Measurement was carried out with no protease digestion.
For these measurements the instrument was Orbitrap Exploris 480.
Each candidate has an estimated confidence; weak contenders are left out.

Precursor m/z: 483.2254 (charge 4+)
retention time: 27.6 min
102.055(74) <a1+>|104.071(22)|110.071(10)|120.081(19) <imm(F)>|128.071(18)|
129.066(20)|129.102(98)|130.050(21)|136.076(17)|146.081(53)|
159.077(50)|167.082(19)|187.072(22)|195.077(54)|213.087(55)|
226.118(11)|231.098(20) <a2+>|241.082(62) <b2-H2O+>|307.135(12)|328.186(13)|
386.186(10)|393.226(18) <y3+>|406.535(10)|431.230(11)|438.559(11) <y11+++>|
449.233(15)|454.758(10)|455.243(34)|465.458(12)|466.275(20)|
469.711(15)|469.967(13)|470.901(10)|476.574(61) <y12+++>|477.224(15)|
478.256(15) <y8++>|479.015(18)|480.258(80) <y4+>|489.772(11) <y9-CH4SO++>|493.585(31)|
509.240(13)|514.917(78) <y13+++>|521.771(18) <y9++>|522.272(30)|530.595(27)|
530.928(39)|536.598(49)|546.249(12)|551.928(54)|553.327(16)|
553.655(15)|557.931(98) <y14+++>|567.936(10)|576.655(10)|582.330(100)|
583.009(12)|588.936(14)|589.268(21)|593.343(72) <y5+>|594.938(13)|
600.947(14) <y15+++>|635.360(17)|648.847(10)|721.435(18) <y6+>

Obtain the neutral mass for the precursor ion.
1928.872 Da, calculated as (m/z − 1.00728) × 4.

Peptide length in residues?
16 residues long.

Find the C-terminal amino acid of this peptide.
Residue: alanine (A).

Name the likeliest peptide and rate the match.
EEEDNRDSSM[+15.9949]KLSFRA (firm)

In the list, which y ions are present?
y3, y4, y5, y6, y8, y9, y11, y12, y13, y14 and y15.

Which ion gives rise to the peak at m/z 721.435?
m/z 721.435, ion y6+, the last 6 residues (KLSFRA), charge 1+.